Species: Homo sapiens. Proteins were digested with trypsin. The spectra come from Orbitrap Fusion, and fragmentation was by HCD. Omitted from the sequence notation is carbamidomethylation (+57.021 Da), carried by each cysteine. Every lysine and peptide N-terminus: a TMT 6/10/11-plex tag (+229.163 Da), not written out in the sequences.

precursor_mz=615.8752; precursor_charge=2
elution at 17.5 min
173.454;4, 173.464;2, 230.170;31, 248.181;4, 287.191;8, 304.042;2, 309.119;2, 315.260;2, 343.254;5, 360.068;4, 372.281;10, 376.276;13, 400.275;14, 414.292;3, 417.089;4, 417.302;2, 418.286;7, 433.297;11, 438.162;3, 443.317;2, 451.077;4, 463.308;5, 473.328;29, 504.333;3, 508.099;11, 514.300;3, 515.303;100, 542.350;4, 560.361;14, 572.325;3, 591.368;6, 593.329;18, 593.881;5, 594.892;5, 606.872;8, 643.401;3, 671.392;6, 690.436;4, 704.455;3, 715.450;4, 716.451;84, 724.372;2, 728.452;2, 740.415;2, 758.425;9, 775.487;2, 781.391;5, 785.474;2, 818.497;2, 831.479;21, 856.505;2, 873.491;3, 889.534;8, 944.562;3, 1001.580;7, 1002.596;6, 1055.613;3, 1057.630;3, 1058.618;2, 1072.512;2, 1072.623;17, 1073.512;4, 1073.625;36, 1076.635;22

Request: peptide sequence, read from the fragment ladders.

Converting the precursor at m/z 615.8752 (2+) to neutral mass gives 1229.736 Da.

y ions in order from the C-terminus, measured from water plus a proton (19.018):
y1 376.276: +357.258 = K(+229.16)
y2 473.328: +97.052 = P
y3 560.361: +87.033 = S
y? 716.451: +156.090 = a gap that may be R, or G + V (this step gives no order)
y? 831.479: +115.028 = tentatively D
y? 944.562: +113.083 = L/I
From the end of the y ladder to the whole peptide (MH+): 286.18 = G with the terminal +229.16

b ions read from the N-terminal end; the starting point is a proton (1.007):
b1 287.191: +286.184 = G with the terminal +229.16
b2 400.275: +113.084 = L/I
b3 515.303: +115.028 = tentatively D
b4 572.325: +57.022 = G
b5 671.392: +99.067 = V
b6 758.425: +87.033 = S
MH+ less water exceeds the last b ion by 454.31, corresponding to a gap that may be K(+229.16) + P (this step gives no order)

Sequence with mass gaps: GL<115.028>GVSPK. L stands for leucine or isoleucine, which have the same mass.

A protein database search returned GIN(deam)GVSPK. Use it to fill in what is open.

115.028 Da is N(deam), whose residues add up to 115.027.
The whole peptide comes to 1229.739 Da, against 1229.736 measured.

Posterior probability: 99%
Labelled peaks:
m/z 515.303: b3
m/z 716.451: y5
m/z 230.170: whole tag
m/z 473.328: y2
m/z 831.479: y6
m/z 400.275: b2
m/z 560.361: y3
m/z 376.276: y1
m/z 372.281: a2
m/z 758.425: b6
m/z 287.191: b1
m/z 606.872: precursor-H2O++
m/z 671.392: b5
m/z 542.350: y3-H2O
m/z 572.325: b4
m/z 643.401: a5
m/z 944.562: y7
m/z 740.415: b6-H2O